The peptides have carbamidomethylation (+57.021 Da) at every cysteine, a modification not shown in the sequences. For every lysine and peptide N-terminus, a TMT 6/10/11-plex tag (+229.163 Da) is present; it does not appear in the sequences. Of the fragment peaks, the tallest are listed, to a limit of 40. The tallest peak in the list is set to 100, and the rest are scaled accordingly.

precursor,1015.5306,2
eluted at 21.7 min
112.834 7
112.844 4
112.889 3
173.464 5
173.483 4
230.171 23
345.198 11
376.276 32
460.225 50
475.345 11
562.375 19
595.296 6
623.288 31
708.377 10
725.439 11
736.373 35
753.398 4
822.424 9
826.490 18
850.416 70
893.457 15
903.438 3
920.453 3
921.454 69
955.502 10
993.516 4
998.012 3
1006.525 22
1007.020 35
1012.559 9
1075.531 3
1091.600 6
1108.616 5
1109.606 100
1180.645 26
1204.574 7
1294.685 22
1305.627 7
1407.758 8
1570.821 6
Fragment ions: 376.276 = y(1) +K, 475.345 = y(2) +V, 562.375 = y(3) +S, 725.439 = y(4) +Y, 826.490 = y(5) +T, 1012.559 = y(7) +GE, 1109.606 = y(8) +P, 1180.645 = y(9) +A, 1294.685 = y(10) +N, 1407.758 = y(11) +L, 1570.821 = y(12) +Y, 345.198 = b(1) +D, 460.225 = b(2) +D, 623.288 = b(3) +Y, 736.373 = b(4) +L, 850.416 = b(5) +N, 921.454 = b(6) +A, 1075.531 = b(8) +PG, 1204.574 = b(9) +E, 1305.627 = b(10) +T, 1091.600 = y(8)-H2O, 903.438 = b(6)-H2O, 595.296 = a(3), 708.377 = a(4), 822.424 = a(5), 893.457 = a(6), 1006.525 = precursor-H2O²⁺, 1007.020 = precursor-NH3²⁺, 230.171 = tag ion
Possible peptides:
1. DDYLNAPGETYSVK | secure, 99%
PTMs: only the fixed ones
Matched intensity: 93%
Bond coverage: 13 of 13
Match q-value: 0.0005
Protein: Plastocyanin, chloroplastic (PETE, P18068)
Protein's organism: Chlamydomonas reinhardtii
Stretches of unproven order: none

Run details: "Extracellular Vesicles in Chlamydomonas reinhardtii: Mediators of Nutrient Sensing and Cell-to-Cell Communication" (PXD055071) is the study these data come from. Origin (species): Chlamydomonas reinhardtii. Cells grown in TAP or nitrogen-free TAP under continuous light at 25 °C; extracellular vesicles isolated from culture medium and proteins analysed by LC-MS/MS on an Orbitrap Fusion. Conditions of this sample: material: extracellular vesicles from culture medium. The peptides result from digestion with trypsin. Note that the data were acquired on Orbitrap Fusion with HCD fragmentation.